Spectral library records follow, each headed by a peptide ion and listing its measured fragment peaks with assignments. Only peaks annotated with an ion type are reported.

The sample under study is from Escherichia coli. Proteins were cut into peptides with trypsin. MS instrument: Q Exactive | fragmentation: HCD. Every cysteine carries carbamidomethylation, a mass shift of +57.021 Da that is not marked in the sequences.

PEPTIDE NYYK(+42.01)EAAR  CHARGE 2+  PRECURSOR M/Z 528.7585
112.088/3%(Imm-R-17)  126.092/24%(Imm-K(ac)-17)  136.076/100%(Imm-Y)  158.092/3%(y1-17)  175.119/30%(y1)
246.156/22%(y2)  250.119/99%(a2)  261.086/3%(b2-17)  278.114/12%(b2)  317.194/15%(y3)
334.178/7%(int(YK(+42.01)))  390.204/7%(y6^2)  428.225/3%(y4-18)  441.176/3%(b3)  446.235/35%(y4)
497.243/3%(int(YYK(+42.01)))  599.321/9%(y5-17)  616.342/64%(y5)  779.405/99%(y6)  942.465/3%(y7)
Chance of being right: 0.90

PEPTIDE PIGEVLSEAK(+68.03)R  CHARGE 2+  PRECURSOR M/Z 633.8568
102.056/2%(Imm-E)  159.076/10%(int(GE-28))  171.113/2%(int(IG))  175.119/17%(y1)  183.149/100%(a2)
187.072/13%(int(GE))  211.144/27%(b2)  217.082/3%(int(SE))  268.166/15%(b3)  286.140/6%(int(GEV))
300.157/4%(int(IGE))  354.211/2%(y2-17)  369.213/5%(a4)  379.199/2%(b4-18)  397.209/21%(b4)
399.225/2%(int(IGEV))  442.278/10%(y3)  468.282/6%(a5)  496.280/8%(b5)  571.319/6%(y4)
658.352/31%(y5)  771.436/41%(y6)  870.510/24%(y7)  999.539/6%(y8)  1056.570/88%(y9)
1169.655/15%(y10)
Chance of being right: 0.90